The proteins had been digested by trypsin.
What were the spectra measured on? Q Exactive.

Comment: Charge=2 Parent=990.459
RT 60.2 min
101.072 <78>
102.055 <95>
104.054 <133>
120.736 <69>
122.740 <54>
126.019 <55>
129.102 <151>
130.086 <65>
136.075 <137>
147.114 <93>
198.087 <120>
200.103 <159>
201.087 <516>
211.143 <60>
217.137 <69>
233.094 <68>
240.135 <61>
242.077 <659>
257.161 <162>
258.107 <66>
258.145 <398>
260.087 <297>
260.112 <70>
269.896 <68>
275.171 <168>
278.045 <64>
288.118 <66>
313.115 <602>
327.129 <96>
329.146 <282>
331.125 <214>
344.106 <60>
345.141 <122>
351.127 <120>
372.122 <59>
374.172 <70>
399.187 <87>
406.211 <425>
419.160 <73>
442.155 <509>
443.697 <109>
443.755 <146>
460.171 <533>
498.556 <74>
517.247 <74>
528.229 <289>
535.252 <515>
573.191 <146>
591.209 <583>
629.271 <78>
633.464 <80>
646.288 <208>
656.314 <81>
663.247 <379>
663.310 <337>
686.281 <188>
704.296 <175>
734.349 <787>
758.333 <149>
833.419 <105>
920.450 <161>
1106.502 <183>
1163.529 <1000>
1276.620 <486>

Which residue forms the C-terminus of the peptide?
K (lysine).

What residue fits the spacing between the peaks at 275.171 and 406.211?
Subtraction gives 131.040, which matches the residue mass of methionine (M) (131.040).

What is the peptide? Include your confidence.
DGSAEMLIGGESVAQEMQK
Confidence: almost certain, 99%
Next best: none in contention

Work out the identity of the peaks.
1163.529: y11, 734.349: y6, 242.077: b3-H2O, 313.115: b4-H2O, 591.209: b6, 460.171: b5, 201.087: internal AE, 535.252: y4, 442.155: b5-H2O, 1276.620: y12, 406.211: y3, 258.145: y2-NH3, 663.310: y5, 260.087: b3, 329.146: internal AQE, 331.125: b4, 646.288: y5-NH3, 686.281: b7-H2O, 1106.502: y10, 704.296: b7, 275.171: y2, 257.161: y2-H2O, 920.450: y8, 200.103: internal AQ, 129.102: y1-H2O, 573.191: b6-H2O, 104.054: imm(M), 345.141: internal GSAE, 833.419: y7, 102.055: imm(E), 147.114: y1, 101.072: imm(Q), 517.247: y4-H2O, 419.160: internal SAEM, 374.172: internal EML, 258.107: internal QE, 288.118: internal SAE, 130.086: y1-NH3

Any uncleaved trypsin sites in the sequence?
None were missed.

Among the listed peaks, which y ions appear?
y1, y2, y3, y4, y5, y6, y7, y8, y10, y11 and y12.